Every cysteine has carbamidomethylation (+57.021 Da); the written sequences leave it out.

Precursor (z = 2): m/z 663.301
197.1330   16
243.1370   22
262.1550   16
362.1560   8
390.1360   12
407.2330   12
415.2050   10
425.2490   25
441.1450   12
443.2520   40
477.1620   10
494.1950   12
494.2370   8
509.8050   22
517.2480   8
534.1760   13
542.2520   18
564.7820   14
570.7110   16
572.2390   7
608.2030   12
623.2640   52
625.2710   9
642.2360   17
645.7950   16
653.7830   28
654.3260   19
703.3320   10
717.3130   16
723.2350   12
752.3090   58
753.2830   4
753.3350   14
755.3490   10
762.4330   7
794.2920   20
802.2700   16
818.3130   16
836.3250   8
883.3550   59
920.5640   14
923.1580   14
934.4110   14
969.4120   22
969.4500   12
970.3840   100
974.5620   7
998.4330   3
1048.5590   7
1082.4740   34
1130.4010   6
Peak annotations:
m/z 243.14: b2
m/z 390.14: internal MEE
m/z 443.25: b4
m/z 477.16: internal SMEE
m/z 494.24: y4
m/z 623.26: y5
m/z 703.33: b6
m/z 752.31: y6
m/z 883.36: y7
m/z 970.38: y8
Candidate: ELLSMEEMN[Deamidated]TK [90%]
PTMs: deamidation on N9 | Chemical formula: C54H92N12O22S2 | Calculated monoisotopic mass: 1324.5891 Da | Explained intensity: 40% | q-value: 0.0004 | Protein match: Uncharacterized protein (CHLRE_02g077200v5, A0A2K3E093) | Protein's organism: Chlamydomonas reinhardtii | Precursor neutral mass: 1324.587 Da | Stretches of unproven order: E1-L2, M8-K11

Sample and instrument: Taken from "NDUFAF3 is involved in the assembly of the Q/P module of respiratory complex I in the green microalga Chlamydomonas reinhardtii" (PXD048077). Sample species: Chlamydomonas reinhardtii. Sample details: material: purified mitochondria; extract: immunoprecipitation eluate. Proteins were cut into peptides with trypsin. The measurements were made on Q Exactive.